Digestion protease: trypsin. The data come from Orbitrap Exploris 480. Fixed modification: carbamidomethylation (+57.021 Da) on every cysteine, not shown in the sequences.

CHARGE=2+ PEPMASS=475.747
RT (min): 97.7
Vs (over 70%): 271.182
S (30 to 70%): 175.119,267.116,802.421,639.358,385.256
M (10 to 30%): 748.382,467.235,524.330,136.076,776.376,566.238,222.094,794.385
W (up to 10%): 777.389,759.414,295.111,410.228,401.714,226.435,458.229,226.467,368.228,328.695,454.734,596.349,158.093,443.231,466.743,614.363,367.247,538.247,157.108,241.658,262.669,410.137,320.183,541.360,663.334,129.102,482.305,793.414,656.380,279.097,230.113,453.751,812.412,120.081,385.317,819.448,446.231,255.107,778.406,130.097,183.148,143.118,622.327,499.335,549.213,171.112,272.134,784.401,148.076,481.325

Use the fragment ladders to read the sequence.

Neutral mass 949.479 Da (precursor m/z 475.747, 2+).

y ions in order from the C-terminus, measured from water plus a proton (19.018):
y1 175.119: +156.101 = R
y3 385.256: +210.137 = a mass that would fit L/I + P
y4 541.360: +156.104 = R
y5 656.380: +115.020 = D
y6 819.448: +163.068 = Y
Delta (MH+ - last y): 131.04 = M

b series, N-terminal residue first, counted from a proton (1.007):
b2 295.111: +294.104 = a mass that would fit F + M(+15.99), or M + Y
b3 410.137: +115.026 = D
b4 566.238: +156.101 = R
b6 776.376: +210.138 = a mass that would fit L/I + P
Subtract the last b ion from the whole peptide (MH+, less water): 156.10 = R

That gives MYDR[gap 210.138]R; these steps do not settle the rest.

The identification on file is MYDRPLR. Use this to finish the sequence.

210.138 = PL (calculated 210.137)
Peptide mass: 949.480 Da (calculated).

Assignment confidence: probable, 95%
Ion assignments: {"136.076": "imm Y", "157.108": "y1-H2O", "158.093": "y1-NH3", "175.119": "y1", "262.669": "y4-NH3++", "267.116": "a2", "271.182": "y4++", "272.134": "internal DR", "279.097": "internal YD", "295.111": "b2", "320.183": "y5-NH3++", "328.695": "y5++", "367.247": "y3-H2O", "368.228": "y3-NH3", "385.256": "y3", "401.714": "y6-NH3++", "410.137": "b3", "410.228": "y6++", "466.743": "precursor-H2O++", "467.235": "precursor-NH3++", "524.330": "y4-NH3", "538.247": "a4", "541.360": "y4", "549.213": "b4-NH3", "566.238": "b4", "639.358": "y5-NH3", "656.380": "y5", "748.382": "a6", "776.376": "b6", "802.421": "y6-NH3", "819.448": "y6"}